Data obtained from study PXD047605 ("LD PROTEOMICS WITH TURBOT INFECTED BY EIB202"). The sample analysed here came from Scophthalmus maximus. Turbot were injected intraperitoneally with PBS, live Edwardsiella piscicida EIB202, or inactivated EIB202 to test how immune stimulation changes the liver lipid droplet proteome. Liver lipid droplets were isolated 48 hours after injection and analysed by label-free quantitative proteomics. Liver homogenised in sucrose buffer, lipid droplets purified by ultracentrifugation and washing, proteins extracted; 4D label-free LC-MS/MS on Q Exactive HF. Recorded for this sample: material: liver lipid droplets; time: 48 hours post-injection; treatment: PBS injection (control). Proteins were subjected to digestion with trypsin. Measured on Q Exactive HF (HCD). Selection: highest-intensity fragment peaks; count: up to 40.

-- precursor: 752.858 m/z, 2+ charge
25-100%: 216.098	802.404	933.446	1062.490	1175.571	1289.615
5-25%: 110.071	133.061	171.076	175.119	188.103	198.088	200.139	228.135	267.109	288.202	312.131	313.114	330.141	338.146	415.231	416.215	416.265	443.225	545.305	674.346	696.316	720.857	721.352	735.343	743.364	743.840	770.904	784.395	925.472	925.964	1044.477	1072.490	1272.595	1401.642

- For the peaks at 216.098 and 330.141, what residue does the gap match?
  Subtraction gives 114.043, which matches the residue mass of asparagine (N) (114.043).

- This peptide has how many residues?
  Residue count: 12.

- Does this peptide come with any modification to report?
  No reportable modification.

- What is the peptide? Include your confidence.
  NTNIEMQEEQLR
Confidence: 0.99

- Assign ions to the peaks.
  * 175.119 = y1
* 288.202 = y2
* 416.265 = y3
* 545.305 = y4
* 674.346 = y5
* 802.404 = y6
* 933.446 = y7
* 1062.490 = y8
* 1175.571 = y9
* 1289.615 = y10
* 216.098 = b2
* 330.141 = b3
* 443.225 = b4
* 784.395 = y6-18
* 1044.477 = y8-18
* 1272.595 = y10-17
* 198.088 = b2-18
* 312.131 = b3-18
* 313.114 = b3-17
* 188.103 = a2
* 415.231 = a4
* 200.139 = int NI-28
* 228.135 = int NI

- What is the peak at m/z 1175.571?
  What appears at m/z 1175.571 is y9, namely the last 9 residues (IEMQEEQLR), charge 1+.